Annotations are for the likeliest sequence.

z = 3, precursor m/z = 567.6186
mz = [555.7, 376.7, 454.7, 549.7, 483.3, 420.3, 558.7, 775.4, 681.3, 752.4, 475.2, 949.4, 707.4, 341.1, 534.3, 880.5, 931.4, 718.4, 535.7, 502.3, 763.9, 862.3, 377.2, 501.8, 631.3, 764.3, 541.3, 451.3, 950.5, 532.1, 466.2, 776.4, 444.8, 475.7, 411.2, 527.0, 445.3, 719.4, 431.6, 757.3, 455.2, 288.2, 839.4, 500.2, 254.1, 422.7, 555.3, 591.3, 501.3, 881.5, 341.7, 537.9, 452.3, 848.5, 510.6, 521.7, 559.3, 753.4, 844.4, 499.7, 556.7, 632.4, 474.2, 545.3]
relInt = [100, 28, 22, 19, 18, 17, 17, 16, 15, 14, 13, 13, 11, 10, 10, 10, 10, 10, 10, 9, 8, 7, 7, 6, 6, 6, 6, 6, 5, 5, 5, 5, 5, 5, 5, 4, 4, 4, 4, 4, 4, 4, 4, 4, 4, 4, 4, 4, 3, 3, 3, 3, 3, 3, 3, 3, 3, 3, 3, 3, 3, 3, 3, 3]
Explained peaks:
288.2	y2 +LR
502.3	y4 +DV
631.3	y5 +E
718.4	y6 +S
775.4	y7 +G
862.3	y8 +S
949.4	y9 +S
475.2	y9^2+
420.3	b1 +[TMTpro]-D
534.3	b2 +N
681.3	b3 +F
752.4	b4 +A
376.7	b4^2+
839.4	b5 +S
535.7	b8^2+ +SGS
707.4	b11^2+ +EDV
763.9	b12^2+ +L
931.4	y9-18
454.7	b6-18^2+
483.3	b7-18^2+
632.4	y5 isotope
719.4	y6 isotope
753.4	b4 isotope
776.4	y7 isotope
950.5	y9 isotope
First choice: [TMTpro]-DNFASSGSEDVLR [confident, 99%]
Calculated monoisotopic mass: 1699.8338 Da | Mass error: +0.1 ppm | Share of listed intensity explained: 48% | Bonds covered: 11 of 12 | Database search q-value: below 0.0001

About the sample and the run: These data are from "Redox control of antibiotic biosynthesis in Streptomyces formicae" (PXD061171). The sample comes from Streptomyces formicae. Sample details: material: whole-cell biomass; medium: SFM agar; time: 5 days growth. The protease used was trypsin. Note that the data were acquired on Orbitrap Eclipse with CID fragmentation. Fragment masses are of low resolution, good to about 0.5 m/z.